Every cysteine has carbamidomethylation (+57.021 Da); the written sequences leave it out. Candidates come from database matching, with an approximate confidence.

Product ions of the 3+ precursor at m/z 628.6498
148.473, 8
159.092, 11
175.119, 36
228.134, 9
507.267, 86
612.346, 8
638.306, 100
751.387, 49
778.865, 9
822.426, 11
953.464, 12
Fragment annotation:
159.09	imm(W)
175.12	y1+
507.27	y5+
638.31	y6+
751.39	y7+
822.43	y8+
953.46	y9+
Putative peptide: LKDQWLM(+15.99)MALMGGFAR
Confidence in the match: very likely, 85%
Other possibilities: none
Modifications: oxidation on M7; Precursor error: +1.0 ppm; Matched intensity: 90%; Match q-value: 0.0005; Measured neutral mass: 1882.928 Da

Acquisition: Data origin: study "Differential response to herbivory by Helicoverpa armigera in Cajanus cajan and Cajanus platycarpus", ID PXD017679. Species of origin: Cajanus cajan. The protein sample was treated with trypsin for digestion. Run on Q Exactive HF.